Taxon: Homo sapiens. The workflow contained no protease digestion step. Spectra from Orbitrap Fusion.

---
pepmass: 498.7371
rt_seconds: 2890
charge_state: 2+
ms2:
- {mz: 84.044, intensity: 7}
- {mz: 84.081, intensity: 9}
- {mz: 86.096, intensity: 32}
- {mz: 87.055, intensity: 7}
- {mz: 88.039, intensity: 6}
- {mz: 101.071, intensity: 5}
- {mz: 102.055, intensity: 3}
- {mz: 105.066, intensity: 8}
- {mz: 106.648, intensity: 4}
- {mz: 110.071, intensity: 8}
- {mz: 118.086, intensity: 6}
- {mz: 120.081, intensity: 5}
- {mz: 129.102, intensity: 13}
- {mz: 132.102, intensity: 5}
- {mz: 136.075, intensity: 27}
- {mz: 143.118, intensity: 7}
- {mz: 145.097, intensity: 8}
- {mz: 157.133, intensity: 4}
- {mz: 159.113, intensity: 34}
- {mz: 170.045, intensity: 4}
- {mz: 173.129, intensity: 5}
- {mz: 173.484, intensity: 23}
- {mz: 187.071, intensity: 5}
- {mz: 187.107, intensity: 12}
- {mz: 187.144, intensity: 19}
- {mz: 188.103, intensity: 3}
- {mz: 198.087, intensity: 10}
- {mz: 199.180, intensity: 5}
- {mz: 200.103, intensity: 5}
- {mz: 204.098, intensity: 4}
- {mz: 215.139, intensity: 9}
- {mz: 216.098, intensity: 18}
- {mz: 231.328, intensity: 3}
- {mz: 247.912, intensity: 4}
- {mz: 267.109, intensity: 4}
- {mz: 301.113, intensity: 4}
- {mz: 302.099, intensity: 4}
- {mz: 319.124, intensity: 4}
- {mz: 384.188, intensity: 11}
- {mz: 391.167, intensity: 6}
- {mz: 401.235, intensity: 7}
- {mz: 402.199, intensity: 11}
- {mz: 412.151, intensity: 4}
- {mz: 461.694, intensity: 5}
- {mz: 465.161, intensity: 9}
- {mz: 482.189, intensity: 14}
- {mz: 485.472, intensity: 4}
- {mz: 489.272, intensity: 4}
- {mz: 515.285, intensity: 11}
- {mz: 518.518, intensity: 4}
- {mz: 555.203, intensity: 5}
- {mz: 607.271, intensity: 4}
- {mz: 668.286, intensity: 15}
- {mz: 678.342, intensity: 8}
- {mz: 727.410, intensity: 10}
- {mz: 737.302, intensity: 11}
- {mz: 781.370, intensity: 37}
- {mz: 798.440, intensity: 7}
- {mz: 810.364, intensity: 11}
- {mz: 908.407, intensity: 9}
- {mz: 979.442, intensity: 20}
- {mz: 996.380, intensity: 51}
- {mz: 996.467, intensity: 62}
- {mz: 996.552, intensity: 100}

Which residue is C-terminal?
A, alanine.

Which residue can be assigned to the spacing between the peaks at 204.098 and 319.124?
The gap amounts to 115.026; the matching residue is aspartate (D) at residue mass 115.027.

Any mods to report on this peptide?
No, none.

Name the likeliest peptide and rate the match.
SVNTIYDNA
P(correct): 99%

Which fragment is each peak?
  86.096 immonium L/I
  87.055 immonium N
  88.039 immonium D
  136.075 immonium Y
  159.113 a2
  187.071 y2-NH3
  187.107 b2
  204.098 y2
  301.113 y3-H2O
  302.099 y3-NH3
  319.124 y3
  384.188 b4-H2O
  402.199 b4
  465.161 y4-NH3
  482.189 y4
  515.285 b5
  678.342 b6
  810.364 y7
  996.467 parent